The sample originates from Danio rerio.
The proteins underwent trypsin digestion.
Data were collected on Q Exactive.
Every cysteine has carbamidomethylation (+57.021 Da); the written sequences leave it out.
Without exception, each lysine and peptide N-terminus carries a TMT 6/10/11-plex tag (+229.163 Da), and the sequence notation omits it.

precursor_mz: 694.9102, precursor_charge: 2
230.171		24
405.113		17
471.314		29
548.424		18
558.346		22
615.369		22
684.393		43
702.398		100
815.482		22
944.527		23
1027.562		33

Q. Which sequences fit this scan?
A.
#1 GALSGSLETVIL (99%)

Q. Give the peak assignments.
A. 230.171 [whole tag]; 471.314 [b3+]; 558.346 [b4+]; 615.369 [b5+]; 684.393 [b6-H2O+]; 702.398 [b6+]; 815.482 [b7+]; 944.527 [b8+]; 1027.562 [b9-H2O+]

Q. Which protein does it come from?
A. Annexin (anxa2a, Q804G9), residues 87 to 98.

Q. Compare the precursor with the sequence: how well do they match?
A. The error is -4.8 ppm, given a calculated m/z of 694.9135.

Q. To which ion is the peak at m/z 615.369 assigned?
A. The ion b5+ accounts for m/z 615.369: the first 5 residues (GALSG), charge 1+.